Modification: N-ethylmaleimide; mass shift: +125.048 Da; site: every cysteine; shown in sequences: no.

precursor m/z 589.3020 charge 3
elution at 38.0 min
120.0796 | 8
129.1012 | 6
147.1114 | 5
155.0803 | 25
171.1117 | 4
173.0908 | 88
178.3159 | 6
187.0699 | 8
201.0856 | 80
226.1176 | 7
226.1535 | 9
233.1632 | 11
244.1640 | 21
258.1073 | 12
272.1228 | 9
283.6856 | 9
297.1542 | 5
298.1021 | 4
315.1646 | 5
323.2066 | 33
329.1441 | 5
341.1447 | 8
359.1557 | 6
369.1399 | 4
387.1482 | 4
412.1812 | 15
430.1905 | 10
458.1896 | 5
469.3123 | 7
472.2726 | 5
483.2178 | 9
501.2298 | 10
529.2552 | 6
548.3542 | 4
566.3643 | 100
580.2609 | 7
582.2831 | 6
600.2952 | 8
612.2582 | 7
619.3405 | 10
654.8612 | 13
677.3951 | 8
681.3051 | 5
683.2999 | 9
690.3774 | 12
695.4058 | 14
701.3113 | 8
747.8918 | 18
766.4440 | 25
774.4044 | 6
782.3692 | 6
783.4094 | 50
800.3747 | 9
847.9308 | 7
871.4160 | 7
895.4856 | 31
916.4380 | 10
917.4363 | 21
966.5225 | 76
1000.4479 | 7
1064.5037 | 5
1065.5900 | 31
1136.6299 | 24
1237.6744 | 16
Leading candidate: AEADAATAVAEAEPPKPK
Chance of being right: 0.99
Next best: -
Modifications: none; Formula: C76H124N20O28; Calculated monoisotopic mass: 1764.8894 Da; Bond coverage: 16 of 17; Species: Rhodotorula toruloides; Neutral mass: 1764.884 Da; Order taken from the database: P15-K16
Fragment assignments:
m/z 566.36: y5
m/z 173.09: a2
m/z 201.09: b2
m/z 966.52: y9
m/z 783.41: y16^2+
m/z 323.21: int PPK
m/z 895.49: y8
m/z 1065.59: y10
m/z 766.44: y7
m/z 1136.63: y11
m/z 244.16: y2
m/z 747.89: y15^2+
m/z 1237.67: y12
m/z 695.41: y6
m/z 654.86: y13^2+
m/z 690.38: y14^2+
m/z 258.11: int ADA
m/z 430.19: a5
m/z 619.34: y12^2+
m/z 283.69: y5^2+
m/z 226.15: y2-H2O
m/z 800.37: b9
m/z 683.30: b8-H2O
m/z 272.12: b3
m/z 677.40: y6-H2O
m/z 187.07: int AD
m/z 701.31: b8
m/z 469.31: y4
m/z 847.93: y17^2+
m/z 612.26: b7-H2O
m/z 871.42: b10
m/z 1000.45: b11
m/z 782.37: b9-H2O
m/z 359.16: a4
m/z 129.10: y1-H2O
m/z 774.40: y16-H2O^2+
m/z 329.14: int ADAA
m/z 147.11: y1
m/z 315.16: int AATA
m/z 458.19: b5
m/z 387.15: b4
m/z 369.14: b4-H2O
m/z 171.11: int AV

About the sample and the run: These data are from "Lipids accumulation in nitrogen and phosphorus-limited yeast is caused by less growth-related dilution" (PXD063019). Organisms in this study: Yarrowia lipolytica and Rhodotorula toruloides. Recorded for this sample: strain: IFO0880; material: cells; method: label-free data-dependent acquisition, Orbitrap Fusion Lumos. The peptides result from digestion with trypsin. Fragmented by HCD.